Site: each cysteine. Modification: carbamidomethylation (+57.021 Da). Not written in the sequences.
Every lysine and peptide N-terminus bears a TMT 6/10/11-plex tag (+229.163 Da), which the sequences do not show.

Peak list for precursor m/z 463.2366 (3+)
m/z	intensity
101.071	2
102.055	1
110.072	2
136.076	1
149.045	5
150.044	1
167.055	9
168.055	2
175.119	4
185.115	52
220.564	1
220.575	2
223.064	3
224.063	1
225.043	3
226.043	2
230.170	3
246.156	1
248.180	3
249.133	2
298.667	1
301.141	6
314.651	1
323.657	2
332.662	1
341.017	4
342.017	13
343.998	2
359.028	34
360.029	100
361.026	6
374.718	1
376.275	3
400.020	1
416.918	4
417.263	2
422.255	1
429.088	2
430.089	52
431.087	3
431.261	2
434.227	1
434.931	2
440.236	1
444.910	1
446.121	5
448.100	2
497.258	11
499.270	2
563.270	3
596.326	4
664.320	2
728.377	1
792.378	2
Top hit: M(ox)GETQVGGHAR (prob. 0.90)
Formula: C53[13C]4H95N18[15N]O19S; Calculated monoisotopic mass: 1386.6877 Da; Precursor mass error: +0.2 ppm; Share of listed intensity explained: 11%; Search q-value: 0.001; Organism: Oceanidesulfovibrio marinus
Peaks accounted for: 101.07 immonium Q, 102.06 immonium E, 110.07 immonium H, 175.12 y1, 230.17 cleaved tag, 246.16 y2, 249.13 y5^2, 298.67 y6^2, 434.23 b2, 440.24 y4, 497.26 y5, 499.27 b3-CH4SO, 563.27 b3, 596.33 y6, 664.32 b4, 728.38 b5-CH4SO, 792.38 b5

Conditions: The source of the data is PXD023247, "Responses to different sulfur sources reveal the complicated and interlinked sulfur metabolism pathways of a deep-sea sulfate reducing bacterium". Species of origin: Oceanidesulfovibrio marinus. The sample: run type: fraction series; strain: CS1; material: cells. Peptides were generated by digestion with trypsin. Precursors were fragmented using HCD; instrument: Q Exactive Plus.